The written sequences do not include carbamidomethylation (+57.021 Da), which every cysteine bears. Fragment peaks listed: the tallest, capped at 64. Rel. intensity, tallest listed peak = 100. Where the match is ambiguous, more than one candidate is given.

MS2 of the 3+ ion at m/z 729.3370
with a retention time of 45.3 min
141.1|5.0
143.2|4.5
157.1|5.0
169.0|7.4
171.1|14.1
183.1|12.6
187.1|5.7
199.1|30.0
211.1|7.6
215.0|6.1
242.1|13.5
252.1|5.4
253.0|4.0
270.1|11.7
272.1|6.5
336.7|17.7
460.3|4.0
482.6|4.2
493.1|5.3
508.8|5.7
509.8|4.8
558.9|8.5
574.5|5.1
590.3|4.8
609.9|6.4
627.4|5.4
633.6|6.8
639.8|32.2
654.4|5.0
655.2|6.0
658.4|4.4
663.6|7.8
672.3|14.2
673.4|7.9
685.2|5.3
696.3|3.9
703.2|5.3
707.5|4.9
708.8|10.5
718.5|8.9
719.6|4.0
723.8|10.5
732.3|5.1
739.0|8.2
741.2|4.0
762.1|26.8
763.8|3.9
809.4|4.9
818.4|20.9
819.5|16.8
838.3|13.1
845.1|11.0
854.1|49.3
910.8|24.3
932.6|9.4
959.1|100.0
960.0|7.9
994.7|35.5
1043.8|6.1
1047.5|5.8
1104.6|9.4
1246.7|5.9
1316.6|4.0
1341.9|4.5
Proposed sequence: TPAPIALSACGEACDPDRER
Assignment confidence: 99%
PTMs: only the fixed ones; Molecular formula: C88H144N28O33S2; Theoretical neutral mass: 2184.9892 Da; Backbone bonds with an ion: 10 of 19; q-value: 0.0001; Neutral mass: 2184.989 Da; Order taken from the database: T1-P2, A9-G11, E12-D15, P16-D17, R18-R20
Interpreted peaks:
460.3	y3
672.3	y5
336.7	y5++
574.5	y9++
718.5	y12++
762.1	y13++
818.4	y14++
854.1	y15++
910.8	y16++
959.1	y17++
639.8	y17+++
994.7	y18++
199.1	b2
270.1	b3
157.1	y1-H2O
654.4	y5-H2O
655.2	y5-NH3
845.1	y15-H2O++
252.1	b3-H2O
171.1	a2
242.1	a3
673.4	y5 M+1

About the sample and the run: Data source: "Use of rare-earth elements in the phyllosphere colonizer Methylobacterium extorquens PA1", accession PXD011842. The sample originates from Methylorubrum extorquens PA1. Recorded for this sample: strain: PA1; material: bacterial cells; setting: in planta (Arabidopsis thaliana phyllosphere). The digesting enzyme was trypsin. Note that the data were acquired on Orbitrap Fusion with HCD fragmentation. Fragment m/z values are accurate only to about 0.5.